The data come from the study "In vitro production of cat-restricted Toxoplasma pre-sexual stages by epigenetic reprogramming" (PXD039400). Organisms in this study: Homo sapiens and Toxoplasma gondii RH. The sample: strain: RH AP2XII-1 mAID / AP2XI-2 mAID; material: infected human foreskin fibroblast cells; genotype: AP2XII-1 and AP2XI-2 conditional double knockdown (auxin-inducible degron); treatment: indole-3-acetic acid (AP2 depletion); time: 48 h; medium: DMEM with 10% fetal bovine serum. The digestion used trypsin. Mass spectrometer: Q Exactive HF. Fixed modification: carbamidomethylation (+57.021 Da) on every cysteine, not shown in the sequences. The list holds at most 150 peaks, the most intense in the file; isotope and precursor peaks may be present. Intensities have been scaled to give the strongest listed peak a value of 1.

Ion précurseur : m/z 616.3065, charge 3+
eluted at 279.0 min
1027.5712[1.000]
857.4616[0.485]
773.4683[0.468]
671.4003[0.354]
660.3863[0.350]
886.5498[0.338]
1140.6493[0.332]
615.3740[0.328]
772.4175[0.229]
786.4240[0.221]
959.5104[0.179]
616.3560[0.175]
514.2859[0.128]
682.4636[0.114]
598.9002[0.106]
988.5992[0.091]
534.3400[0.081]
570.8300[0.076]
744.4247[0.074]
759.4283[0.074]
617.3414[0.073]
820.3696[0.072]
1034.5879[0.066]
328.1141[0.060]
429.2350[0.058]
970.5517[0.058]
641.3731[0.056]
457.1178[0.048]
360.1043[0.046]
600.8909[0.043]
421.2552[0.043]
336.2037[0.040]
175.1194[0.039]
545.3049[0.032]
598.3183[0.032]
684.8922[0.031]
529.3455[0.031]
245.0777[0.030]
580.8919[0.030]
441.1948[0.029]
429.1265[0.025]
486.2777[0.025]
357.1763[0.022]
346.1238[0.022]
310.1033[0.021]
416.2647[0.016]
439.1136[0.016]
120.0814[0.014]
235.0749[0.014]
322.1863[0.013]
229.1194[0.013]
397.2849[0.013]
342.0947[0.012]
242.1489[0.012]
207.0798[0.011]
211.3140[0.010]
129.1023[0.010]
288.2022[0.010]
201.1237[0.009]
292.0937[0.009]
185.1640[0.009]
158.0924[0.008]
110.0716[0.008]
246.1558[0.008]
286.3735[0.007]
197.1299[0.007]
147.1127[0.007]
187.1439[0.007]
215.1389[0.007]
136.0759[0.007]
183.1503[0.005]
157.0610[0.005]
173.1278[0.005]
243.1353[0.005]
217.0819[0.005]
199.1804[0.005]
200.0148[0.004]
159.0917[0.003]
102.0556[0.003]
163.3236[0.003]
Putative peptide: M[+15.9949]SDEDLLGIADHLVFR, probability 99%
PTMs: oxidation on M1; Calculated mass: 1845.8931 Da; Share of listed intensity explained: 48%; Neutral mass: 1845.898 Da
Ion assignments:
y1 175.12
y2 322.19
y3 421.26
y4 534.34
y5 671.40
y5(2+) 336.20
y6 786.42
y7 857.46
y7(2+) 429.24
y8 970.55
y9 1027.57
y9(2+) 514.29
y10 1140.65
y10(2+) 570.83
y12(2+) 684.89
b2 235.07
y1-NH3 158.09
a2 207.08
DL-CO internal 201.12
DE-CO internal 217.08
DL internal 229.12
GIA internal 242.15
DE internal 245.08
DED-H2O internal 342.09
GIAD internal 357.18
DED internal 360.10
Imm-E 102.06
Imm-H 110.07
Imm-F 120.08